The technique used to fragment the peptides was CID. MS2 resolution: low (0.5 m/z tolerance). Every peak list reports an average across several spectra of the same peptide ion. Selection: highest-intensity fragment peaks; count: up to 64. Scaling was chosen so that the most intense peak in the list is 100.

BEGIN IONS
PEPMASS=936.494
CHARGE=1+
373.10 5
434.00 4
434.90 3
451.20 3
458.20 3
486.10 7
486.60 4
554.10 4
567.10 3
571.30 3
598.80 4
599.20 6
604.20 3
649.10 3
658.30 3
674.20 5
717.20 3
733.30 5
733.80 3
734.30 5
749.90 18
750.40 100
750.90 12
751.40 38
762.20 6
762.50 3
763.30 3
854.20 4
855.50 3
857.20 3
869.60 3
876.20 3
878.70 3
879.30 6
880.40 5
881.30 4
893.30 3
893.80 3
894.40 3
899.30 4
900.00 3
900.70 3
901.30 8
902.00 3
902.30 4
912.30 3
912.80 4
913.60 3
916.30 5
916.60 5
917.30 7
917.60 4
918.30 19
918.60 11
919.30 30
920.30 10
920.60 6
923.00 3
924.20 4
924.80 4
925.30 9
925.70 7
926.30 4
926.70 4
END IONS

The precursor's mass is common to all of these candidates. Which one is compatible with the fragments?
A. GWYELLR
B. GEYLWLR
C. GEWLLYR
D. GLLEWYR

It's C: GEWLLYR.

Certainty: 0.98
Explained peaks: 750.40 is y5, 918.30 is parent-H2O, 919.30 is parent-NH3